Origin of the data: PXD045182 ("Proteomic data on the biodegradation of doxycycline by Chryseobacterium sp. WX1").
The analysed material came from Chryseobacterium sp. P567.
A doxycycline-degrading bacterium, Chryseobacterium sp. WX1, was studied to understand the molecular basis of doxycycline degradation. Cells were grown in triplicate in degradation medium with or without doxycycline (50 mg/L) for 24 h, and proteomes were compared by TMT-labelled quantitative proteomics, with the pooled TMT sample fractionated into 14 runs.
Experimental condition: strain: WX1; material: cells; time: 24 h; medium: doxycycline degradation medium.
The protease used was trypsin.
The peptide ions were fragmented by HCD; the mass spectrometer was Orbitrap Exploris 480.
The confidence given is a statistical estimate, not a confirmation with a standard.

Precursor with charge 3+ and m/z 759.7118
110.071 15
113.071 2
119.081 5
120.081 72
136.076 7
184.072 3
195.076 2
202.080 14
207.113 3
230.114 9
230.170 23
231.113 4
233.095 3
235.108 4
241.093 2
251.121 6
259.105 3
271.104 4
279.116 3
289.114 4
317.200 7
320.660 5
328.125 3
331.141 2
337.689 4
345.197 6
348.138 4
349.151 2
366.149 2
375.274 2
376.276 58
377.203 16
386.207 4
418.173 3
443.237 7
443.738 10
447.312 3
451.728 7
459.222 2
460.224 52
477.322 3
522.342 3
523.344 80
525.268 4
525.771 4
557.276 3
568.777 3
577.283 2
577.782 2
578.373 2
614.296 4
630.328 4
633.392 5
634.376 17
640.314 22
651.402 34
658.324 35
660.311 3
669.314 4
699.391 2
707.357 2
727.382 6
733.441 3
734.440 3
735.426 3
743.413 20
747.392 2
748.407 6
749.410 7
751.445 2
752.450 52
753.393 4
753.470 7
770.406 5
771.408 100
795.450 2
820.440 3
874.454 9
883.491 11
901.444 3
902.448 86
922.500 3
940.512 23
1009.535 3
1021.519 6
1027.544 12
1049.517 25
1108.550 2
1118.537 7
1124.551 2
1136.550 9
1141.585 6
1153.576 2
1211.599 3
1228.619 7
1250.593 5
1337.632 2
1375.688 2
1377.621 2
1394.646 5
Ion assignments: y1 +K[+229.1629] 376.276, y2 +F 523.344, y3 +Q 651.402, y4 +T 752.450, y5 +M 883.491, y6 +G 940.512, y7 +S 1027.544, y8 +N 1141.585, y9 +S 1228.619, y10 +F 1375.688, b1 +[+229.1629]-D 345.197, b2 +D 460.224, b3 +P 557.276, b4 +T 658.324, b5 +L 771.408, b6 +M 902.448, b7 +F 1049.517, b8 +S 1136.550, b9 +N 1250.593, b10 +S 1337.632, b11 +G 1394.646, y3-H2O 633.392, y3-NH3 634.376, y4-H2O 734.440, y4-NH3 735.426, y6-H2O 922.500, y7-H2O 1009.535, y8-NH3 1124.551, y9-NH3 1211.599, b4-H2O 640.314, b5-H2O 753.393, b8-H2O 1118.537, b11-NH3 1377.621, a1 317.200, a4 630.328, a5 743.413, a6 874.454, a7 1021.519, a8 1108.550, internal SN-H2O 184.072, internal SN 202.080, internal FS-CO 207.113, internal TQ 230.114, internal MT 233.095, internal FS 235.108, internal NSG-H2O 241.093, internal MF-CO 251.121, internal NSG 259.105, internal SNS-H2O 271.104, internal MF 279.116, internal SNS 289.114, internal FSN-H2O 331.141, internal MFS-H2O 348.138, internal FSN 349.151, internal MFS 366.149, internal GMTQ 418.173, immonium F 120.081, cleaved tag 230.170
Peptide matches:
  [+229.1629]-DDPTLMFSNSGMTQFK[+229.1629] (prob. 99%)
Modified residues: a TMT 6/10/11-plex tag on the N-terminus and a TMT 6/10/11-plex tag on K16; Monoisotopic mass: 2276.1223 Da; Matched intensity: 83%; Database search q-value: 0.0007; Stretches of unproven order: none